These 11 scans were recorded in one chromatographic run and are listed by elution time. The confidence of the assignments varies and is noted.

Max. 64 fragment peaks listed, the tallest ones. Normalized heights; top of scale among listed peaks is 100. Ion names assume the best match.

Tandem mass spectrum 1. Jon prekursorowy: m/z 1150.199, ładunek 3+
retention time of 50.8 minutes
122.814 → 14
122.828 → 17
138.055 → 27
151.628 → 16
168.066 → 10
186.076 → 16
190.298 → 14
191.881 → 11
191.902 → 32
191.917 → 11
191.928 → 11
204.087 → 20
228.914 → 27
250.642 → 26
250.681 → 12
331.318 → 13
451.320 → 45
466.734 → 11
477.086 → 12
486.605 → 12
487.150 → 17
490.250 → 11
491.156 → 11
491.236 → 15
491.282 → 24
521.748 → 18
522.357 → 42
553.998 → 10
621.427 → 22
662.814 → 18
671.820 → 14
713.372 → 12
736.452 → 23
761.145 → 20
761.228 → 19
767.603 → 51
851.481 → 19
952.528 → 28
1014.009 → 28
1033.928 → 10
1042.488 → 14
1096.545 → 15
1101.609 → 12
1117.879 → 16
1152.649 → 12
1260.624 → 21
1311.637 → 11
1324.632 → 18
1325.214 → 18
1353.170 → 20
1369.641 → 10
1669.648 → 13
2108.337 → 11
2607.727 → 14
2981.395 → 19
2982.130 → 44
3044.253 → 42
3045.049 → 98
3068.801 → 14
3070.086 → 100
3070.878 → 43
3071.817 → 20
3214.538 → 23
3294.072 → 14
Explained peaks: y1 (451.320), b6^2 (521.748), y2 (522.357), y3 (621.427), b10-18^2 (662.814), b10^2 (671.820), b4-64 (713.372), y4 (736.452), y5 (851.481), y6 (952.528), b6 (1042.488), y8 (1152.649), b10-18 (1324.632)
Possible sequences:
#1 (tmtpro)-GM(ox)HMHQVGGSPPAS(ph)STSSC(cam)SLTN(deam)DVAK(tmtpro) | 0.90
Chemical formula: C126[13C]14H229N36[15N]4O52PS3
Bonds covered: 9 of 26

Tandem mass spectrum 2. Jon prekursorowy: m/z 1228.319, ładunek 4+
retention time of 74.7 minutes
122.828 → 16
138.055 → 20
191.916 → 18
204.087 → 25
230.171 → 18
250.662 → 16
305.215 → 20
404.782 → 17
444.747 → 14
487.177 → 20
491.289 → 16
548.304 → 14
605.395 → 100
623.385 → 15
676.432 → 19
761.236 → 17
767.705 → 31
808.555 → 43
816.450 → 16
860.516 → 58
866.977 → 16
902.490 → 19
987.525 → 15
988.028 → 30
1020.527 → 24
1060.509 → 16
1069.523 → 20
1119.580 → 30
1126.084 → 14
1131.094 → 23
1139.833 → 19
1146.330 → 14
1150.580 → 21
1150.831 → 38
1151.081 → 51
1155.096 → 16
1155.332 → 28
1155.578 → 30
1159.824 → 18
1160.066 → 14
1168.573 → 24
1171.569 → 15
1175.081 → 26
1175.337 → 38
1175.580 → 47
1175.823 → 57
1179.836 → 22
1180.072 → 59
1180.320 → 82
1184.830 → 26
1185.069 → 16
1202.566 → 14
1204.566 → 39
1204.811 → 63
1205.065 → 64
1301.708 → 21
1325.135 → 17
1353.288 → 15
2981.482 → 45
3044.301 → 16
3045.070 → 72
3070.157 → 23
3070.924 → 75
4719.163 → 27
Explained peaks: cleaved tag (305.215), b2^2 (404.782), y3 (605.395), y4 (676.432), b2 (808.555), b10-98^2 (816.450), y6 (860.516), b11-98^2 (866.977), b12-98^2 (902.490), y17-17^2 (1060.509), b17^2 (1205.065), y10 (1301.708)
Possible sequences:
#1 (tmtpro)-AK(tmtpro)PAAQS(ph)EEETATS(ph)PAAS(ph)PTPQS(ph)AERSPSQEPSAPGK(tmtpro) | 0.45
#2 (tmtpro)-AK(tmtpro)PAAQS(ph)EEETATSPAAS(ph)PTPQS(ph)AERS(ph)PSQEPSAPGK(tmtpro) | 0.25
#3 (tmtpro)-AK(tmtpro)PAAQS(ph)EEETATSPAAS(ph)PT(ph)PQS(ph)AERSPSQEPSAPGK(tmtpro) | 0.10
Positional isomers that this scan does not fully resolve.

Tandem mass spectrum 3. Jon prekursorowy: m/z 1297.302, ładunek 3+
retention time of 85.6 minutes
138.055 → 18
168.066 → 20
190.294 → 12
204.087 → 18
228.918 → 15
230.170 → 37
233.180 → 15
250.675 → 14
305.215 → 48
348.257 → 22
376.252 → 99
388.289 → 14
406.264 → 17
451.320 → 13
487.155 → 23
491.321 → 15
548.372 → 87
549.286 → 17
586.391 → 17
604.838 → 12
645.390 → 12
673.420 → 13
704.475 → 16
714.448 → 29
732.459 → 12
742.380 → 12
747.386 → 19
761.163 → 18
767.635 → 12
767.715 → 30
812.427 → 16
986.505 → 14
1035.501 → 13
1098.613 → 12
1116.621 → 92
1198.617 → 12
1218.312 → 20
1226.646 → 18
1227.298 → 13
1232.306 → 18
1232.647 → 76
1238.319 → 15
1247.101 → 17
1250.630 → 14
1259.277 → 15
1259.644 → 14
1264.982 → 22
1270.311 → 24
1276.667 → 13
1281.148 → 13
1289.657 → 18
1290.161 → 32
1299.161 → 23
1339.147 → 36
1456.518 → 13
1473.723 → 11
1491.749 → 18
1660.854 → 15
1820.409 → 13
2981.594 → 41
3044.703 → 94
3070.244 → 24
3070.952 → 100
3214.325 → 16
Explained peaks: cleaved tag (305.215), a1 (348.257), b1 (376.252), y1 (451.320), y2 (548.372), b3 (586.391), b4 (673.420), y4-98 (714.448), y4 (812.427), y16-98^2 (1035.501), b8-18 (1098.613), b8 (1116.621)
Possible sequences:
#1 (tmtpro)-APISLSQDPSPPLNGSTTSC(cam)GPDRRT(ph)PS(ph)PK(tmtpro) selected as M+1 | 0.25
#2 (tmtpro)-APISLSQDPS(ph)PPLNGSTTSC(cam)GPDRRTPS(ph)PK(tmtpro) selected as M+1 | 0.10
#3 (tmtpro)-APISLSQDPS(ph)PPLNGSTTSC(cam)GPDRRT(ph)PSPK(tmtpro) selected as M+1 | 0.05
#4 (tmtpro)-APISLSQDPSPPLN(deam)GS(ph)TTSC(cam)GPDRRTPS(ph)PK(tmtpro) | 0.05

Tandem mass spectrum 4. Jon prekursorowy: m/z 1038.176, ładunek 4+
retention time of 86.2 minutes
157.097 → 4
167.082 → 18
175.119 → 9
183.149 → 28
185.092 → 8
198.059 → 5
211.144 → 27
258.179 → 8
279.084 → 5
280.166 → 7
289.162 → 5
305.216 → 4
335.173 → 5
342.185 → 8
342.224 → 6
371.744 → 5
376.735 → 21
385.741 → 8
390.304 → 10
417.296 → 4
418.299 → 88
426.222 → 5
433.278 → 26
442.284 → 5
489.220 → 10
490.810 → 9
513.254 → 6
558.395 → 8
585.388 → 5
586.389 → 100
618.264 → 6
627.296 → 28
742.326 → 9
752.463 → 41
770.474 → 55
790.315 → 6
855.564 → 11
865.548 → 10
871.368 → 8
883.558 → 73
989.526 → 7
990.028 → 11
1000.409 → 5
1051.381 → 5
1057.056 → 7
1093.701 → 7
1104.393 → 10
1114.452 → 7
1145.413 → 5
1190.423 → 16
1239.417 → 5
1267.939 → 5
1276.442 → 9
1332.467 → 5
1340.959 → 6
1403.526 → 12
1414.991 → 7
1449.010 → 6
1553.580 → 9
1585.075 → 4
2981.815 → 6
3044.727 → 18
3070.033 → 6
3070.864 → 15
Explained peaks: internal PS-28 (157.097), internal PS-18 (167.082), y1 (175.119), internal LP-28 (183.149), internal PS (185.092), internal LP (211.144), internal MM(ox) (279.084), y2 (289.162), cleaved tag (305.216), internal PLM (342.185), a1 (390.304), b1 (418.299), y3 (426.222), internal PLMM(ox) (489.220), y4 (513.254), a3 (558.395), b3 (586.389), internal PLMM(ox)E (618.264), y5 (627.296), y6 (742.326), b5-18 (752.463), b5 (770.474), a6 (855.564), b6-18 (865.548), y7 (871.368), b6 (883.558), y8 (1000.409), b8 (1093.701), y18-98^2 (1104.393), y9 (1114.452), y20-98^2 (1190.423), y20^2 (1239.417), y11 (1403.526)
Possible sequences:
#1 (tmtpro)-LPAPSLPLMM(ox)EGNGN(deam)GHEHC(cam)S(ph)DC(cam)ENEEDNSHNR selected as M+1 | 0.85
Chemical formula: C156[13C]7H252N49[15N]2O66PS4
Bonds covered: 16 of 32

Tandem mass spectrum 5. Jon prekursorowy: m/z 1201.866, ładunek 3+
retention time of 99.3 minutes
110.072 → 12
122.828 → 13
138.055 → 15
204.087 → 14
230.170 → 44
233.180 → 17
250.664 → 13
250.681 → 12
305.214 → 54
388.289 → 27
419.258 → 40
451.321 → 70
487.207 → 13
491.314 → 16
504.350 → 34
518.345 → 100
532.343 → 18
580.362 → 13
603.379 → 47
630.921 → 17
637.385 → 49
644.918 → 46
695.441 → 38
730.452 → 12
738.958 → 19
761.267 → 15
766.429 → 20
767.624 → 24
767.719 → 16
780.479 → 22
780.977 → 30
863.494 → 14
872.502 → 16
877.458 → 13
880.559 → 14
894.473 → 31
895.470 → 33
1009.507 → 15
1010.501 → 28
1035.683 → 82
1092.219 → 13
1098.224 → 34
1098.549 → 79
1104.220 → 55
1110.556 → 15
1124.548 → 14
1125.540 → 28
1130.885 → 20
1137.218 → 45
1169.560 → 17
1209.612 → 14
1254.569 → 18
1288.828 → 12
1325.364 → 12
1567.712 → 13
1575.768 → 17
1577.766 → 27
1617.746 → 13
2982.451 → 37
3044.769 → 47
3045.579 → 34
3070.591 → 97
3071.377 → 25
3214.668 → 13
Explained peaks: cleaved tag (305.214), b1 (419.258), y1 (451.321), a2 (504.350), b4^2 (518.345), b2 (532.343), y2 (580.362), b3 (603.379), y3 (637.385), b7^2 (644.918), b8^2 (695.441), b9^2 (738.958), y4 (766.429), b10-98^2 (780.479), b10-98^2 M+1 (780.977), y5-17 (877.458), y6 (1009.507), b4 (1035.683), y7 (1124.548), b7 (1288.828)
Possible sequences:
#1 (tmtpro)-NLAK(tmtpro)PGVTST(ph)S(ph)DS(ph)EDEDDQEGEK(tmtpro) | 0.85
#2 (tmtpro)-NLAK(tmtpro)PGVTS(ph)TS(ph)DS(ph)EDEDDQEGEK(tmtpro) | 0.10
Positional isomers that this scan does not fully resolve.
Chemical formula: C121[13C]21H233N30[15N]6O65P3
Bonds covered: 13 of 22
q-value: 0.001

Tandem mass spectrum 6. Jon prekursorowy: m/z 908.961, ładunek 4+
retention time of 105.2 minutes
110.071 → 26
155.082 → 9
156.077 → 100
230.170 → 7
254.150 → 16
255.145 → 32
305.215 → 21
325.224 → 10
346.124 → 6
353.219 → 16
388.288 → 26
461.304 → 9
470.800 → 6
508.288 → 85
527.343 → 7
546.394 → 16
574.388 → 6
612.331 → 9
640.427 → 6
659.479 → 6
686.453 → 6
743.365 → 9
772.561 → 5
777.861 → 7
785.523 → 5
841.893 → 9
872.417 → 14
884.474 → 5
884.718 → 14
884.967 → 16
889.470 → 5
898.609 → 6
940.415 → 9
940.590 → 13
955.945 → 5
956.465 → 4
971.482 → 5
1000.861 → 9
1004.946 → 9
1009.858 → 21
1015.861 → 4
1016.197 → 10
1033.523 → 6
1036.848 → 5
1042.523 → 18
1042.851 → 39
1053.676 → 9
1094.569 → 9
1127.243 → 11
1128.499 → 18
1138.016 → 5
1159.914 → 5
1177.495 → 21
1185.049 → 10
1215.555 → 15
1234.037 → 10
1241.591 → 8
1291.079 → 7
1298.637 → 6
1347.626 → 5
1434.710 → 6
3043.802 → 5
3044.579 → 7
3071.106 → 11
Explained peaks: immonium H (110.071), internal PG (155.082), y1 (156.077), internal PGV (254.150), y2 (255.145), cleaved tag (305.215), internal TED (346.124), internal PGVV (353.219), y6^2 (470.800), y5 (508.288), y7^2 (527.343), internal LK(tmtpro) (546.394), b3 (612.331), y9^2 (640.427), internal ILK(tmtpro) (659.479), internal K(tmtpro)PGV (686.453), b4 (743.365), internal LILK(tmtpro) (772.561), b11-98^2 (777.861), b12-98^2 (841.893), b5 (872.417), precursor-98^4 (884.474), precursor-98^4 M+1 (884.718), precursor-98^4 M+2 (884.967), b13^2 (940.415), y6 (940.590), b14-98^2 (955.945), b6 (971.482), b14^2 (1004.946), b21^3 (1042.523), b21^3 M+1 (1042.851), y7 (1053.676), b17-98^2 (1128.499), b25^3 (1159.914), b17^2 (1177.495), b18-98^2 (1185.049), b8 (1215.555), b18^2 (1234.037), b19-98^2 (1241.591)
Possible sequences:
#1 (tmtpro)-GSYMEVEDNRS(ph)QVETEDLILK(tmtpro)PGVVH | 0.99
Chemical formula: C142[13C]14H253N36[15N]4O54PS
Bonds covered: 14 of 25
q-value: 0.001

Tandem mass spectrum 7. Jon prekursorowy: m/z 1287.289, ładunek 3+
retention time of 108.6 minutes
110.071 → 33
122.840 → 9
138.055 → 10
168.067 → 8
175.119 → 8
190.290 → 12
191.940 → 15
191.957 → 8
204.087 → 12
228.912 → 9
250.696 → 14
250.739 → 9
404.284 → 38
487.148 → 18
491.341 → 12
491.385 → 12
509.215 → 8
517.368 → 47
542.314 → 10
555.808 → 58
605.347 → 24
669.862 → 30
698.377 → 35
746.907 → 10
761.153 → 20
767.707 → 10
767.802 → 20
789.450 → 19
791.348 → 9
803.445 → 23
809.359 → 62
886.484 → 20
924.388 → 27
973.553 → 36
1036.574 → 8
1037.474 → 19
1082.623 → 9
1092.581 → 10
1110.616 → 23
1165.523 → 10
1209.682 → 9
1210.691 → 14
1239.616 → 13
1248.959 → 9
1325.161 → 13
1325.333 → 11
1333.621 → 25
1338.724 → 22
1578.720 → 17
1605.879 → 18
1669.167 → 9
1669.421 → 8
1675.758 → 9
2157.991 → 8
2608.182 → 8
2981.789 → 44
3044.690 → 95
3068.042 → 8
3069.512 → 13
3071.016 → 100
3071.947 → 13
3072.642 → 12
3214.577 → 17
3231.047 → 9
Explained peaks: immonium H (110.071), y1 (175.119), b1 (404.284), y4 (509.215), b2 (517.368), b7^2 (555.808), b8^2 (605.347), b9^2 (669.862), b10^2 (698.377), b11^2 (746.907), y8-18 (791.348), b12^2 (803.445), y8 (809.359), b14-98^2 (886.484), y9 (924.388), b6 (973.553), y10 (1037.474), a7 (1082.623), b7 (1110.616), y11 (1165.523), b8 (1209.682), b8 M+1 (1210.691), y13 (1333.621), b9 (1338.724), y16 (1578.720), b12 (1605.879)
Possible sequences:
#1 (tmtpro)-VIPTEEHVEGPLPS(ph)PVTNGTSPAQLN(deam)GGSVC(cam)SSR selected as M+1 | 0.90
Chemical formula: C154[13C]7H262N43[15N]2O60PS
Bonds covered: 17 of 33

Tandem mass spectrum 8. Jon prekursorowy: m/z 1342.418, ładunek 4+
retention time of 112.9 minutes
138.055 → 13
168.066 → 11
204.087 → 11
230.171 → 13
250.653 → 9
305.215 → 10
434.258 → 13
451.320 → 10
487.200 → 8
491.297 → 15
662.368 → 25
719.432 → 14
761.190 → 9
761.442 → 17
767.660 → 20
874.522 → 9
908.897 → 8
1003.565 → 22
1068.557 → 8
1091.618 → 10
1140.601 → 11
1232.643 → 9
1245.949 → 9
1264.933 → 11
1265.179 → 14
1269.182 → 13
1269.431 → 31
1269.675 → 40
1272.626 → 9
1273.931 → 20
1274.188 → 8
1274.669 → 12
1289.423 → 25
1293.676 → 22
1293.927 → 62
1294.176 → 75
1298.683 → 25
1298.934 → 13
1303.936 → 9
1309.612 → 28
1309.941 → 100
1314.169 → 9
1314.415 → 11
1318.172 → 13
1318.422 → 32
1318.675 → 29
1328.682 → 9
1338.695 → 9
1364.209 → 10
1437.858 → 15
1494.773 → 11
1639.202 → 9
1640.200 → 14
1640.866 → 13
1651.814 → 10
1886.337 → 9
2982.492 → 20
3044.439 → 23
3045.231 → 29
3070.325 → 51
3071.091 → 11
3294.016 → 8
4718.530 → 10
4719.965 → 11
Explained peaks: cleaved tag (305.215), b1 (434.258), y1 (451.320), b3 (662.368), y7^2 (719.432), b4 (761.442), b5 (874.522), b6 (1003.565), y15-98^2 (1140.601), y17-98^2 (1272.626), b9-18 (1318.675), y7 (1437.858), b11 (1494.773)
Possible sequences:
#1 (tmtpro)-EIDVLEFGESAPAASK(tmtpro)ENSAAPS(ph)PGRPQS(ph)AS(ph)PAK(tmtpro)EEQK(tmtpro) | 0.55
#2 (tmtpro)-EIDVLEFGESAPAAS(ph)K(tmtpro)ENSAAPSPGRPQS(ph)AS(ph)PAK(tmtpro)EEQK(tmtpro) | 0.10
#3 (tmtpro)-EIDVLEFGESAPAASK(tmtpro)ENS(ph)AAPSPGRPQS(ph)AS(ph)PAK(tmtpro)EEQK(tmtpro) | 0.10
Positional isomers that this scan does not fully resolve.

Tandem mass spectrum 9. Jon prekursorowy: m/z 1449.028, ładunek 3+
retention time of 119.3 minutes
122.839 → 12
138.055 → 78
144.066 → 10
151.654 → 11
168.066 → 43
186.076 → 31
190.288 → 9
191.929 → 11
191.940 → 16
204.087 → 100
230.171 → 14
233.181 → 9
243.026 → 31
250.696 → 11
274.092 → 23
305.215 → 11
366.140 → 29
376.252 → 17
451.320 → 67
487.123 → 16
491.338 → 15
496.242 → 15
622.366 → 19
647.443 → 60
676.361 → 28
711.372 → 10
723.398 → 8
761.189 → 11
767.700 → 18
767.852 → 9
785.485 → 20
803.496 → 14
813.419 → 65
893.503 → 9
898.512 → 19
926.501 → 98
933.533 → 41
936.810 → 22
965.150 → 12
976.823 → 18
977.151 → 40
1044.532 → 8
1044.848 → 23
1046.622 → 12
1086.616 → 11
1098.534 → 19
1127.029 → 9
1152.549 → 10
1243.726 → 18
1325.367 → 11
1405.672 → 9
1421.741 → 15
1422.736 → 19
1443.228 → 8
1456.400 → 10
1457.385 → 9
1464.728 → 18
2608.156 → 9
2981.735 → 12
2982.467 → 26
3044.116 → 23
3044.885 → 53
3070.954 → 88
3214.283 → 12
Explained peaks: cleaved tag (305.215), b1 (376.252), y1 (451.320), internal PPVSD (496.242), y3 (647.443), b4 (676.361), b11^2 (711.372), y5-98 (803.496), b5 (813.419), a6 (898.512), b6 (926.501), y7-17 (1098.534), b11 (1421.741), b11 M+1 (1422.736)
Possible sequences:
#1 (tmtpro)-AQGDHLPPVSDPFDNNNQIAYVDQSDSVDSS(ph)PVK(tmtpro) selected as M+1 | 0.50
#2 (tmtpro)-AQGDHLPPVSDPFDNNNQIAYVDQSDSVDS(ph)SPVK(tmtpro) selected as M+1 | 0.10
Positional isomers that this scan does not fully resolve.

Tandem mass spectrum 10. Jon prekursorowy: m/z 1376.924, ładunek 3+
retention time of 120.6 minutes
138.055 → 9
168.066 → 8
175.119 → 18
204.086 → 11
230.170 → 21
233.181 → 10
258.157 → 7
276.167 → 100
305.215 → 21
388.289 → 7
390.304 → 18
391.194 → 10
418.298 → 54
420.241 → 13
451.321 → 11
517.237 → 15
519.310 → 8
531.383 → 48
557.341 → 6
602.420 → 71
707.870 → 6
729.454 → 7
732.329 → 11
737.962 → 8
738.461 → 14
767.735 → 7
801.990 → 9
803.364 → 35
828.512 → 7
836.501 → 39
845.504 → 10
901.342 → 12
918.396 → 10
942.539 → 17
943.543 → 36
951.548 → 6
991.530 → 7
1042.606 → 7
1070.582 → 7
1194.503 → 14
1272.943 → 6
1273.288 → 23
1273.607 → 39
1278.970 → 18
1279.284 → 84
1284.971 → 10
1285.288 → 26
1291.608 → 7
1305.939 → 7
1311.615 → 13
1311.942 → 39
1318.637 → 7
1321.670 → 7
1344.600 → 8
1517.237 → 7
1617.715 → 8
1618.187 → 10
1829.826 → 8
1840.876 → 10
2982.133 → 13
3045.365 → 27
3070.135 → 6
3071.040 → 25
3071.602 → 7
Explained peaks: y1 (175.119), y2-18 (258.157), y2 (276.167), cleaved tag (305.215), a1 (390.304), y3 (391.194), b1 (418.298), y5-98 (517.237), b2 (531.383), b3 (602.420), b8-17^2 (729.454), y7-98 (732.329), b8^2 (737.962), b8^2 M+1 (738.461), b9^2 (801.990), y8-98 (803.364), b5 (828.512), b10-98^2 (836.501), y8 (901.342), y9-98 (918.396), b12-98^2 (942.539), b6 (943.543), b12^2 (991.530), b7 (1042.606), y11-98 (1194.503), y22-17 (3070.135)
Possible sequences:
#1 (tmtpro)-LLAPEDVK(tmtpro)QS(ph)PDEFC(cam)HS(ph)DFEDASQGS(ph)DTR | 0.95
Chemical formula: C153[13C]14H259N40[15N]4O69P3S
Bonds covered: 13 of 28

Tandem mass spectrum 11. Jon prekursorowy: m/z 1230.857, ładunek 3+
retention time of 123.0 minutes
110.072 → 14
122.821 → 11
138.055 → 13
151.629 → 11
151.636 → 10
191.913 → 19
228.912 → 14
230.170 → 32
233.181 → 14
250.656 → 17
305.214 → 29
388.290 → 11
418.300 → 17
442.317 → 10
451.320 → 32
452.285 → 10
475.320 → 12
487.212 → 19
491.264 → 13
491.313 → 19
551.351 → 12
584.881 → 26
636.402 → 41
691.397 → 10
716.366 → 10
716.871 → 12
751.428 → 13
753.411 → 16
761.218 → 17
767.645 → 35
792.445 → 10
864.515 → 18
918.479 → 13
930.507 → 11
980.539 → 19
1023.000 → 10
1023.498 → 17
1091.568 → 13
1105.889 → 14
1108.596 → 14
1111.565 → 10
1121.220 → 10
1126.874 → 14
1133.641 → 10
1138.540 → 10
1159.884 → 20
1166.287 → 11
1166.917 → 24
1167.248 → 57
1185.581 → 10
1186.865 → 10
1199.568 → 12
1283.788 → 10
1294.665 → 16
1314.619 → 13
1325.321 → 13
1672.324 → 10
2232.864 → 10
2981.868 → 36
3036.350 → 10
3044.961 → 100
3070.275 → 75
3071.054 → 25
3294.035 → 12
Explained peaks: immonium H (110.072), cleaved tag (305.214), b1 (418.300), y1 (451.320), b2 (475.320), y3 (636.402), b4 (691.397), y9^2 (716.366), y9^2 M+1 (716.871), y4 (751.428), b5 (792.445), b7-98 (918.479), y6 (980.539), y7-17 (1091.568), y7 (1108.596), y8 (1294.665)
Possible sequences:
#1 (tmtpro)-LGSETGS(ph)M(ox)S(ph)S(ph)ISSAEQFHWQTQDGQK(tmtpro) | 0.15
#2 (tmtpro)-LGSETGS(ph)M(ox)S(ph)SIS(ph)SAEQFHWQTQDGQK(tmtpro) | 0.15
#3 (tmtpro)-LGSETGS(ph)M(ox)SS(ph)IS(ph)SAEQFHWQTQDGQK(tmtpro) | 0.10
#4 (tmtpro)-LGSETGS(ph)M(ox)S(ph)SISS(ph)AEQFHWQTQDGQK(tmtpro) | 0.10
Positional isomers that this scan does not fully resolve.

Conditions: Species sampled: Mus musculus. Experimental condition: material: whole brain; time: postnatal day 21; extract: phosphopeptide immunoaffinity enrichment. enzyme=trypsin. Setup: Orbitrap Fusion, HCD.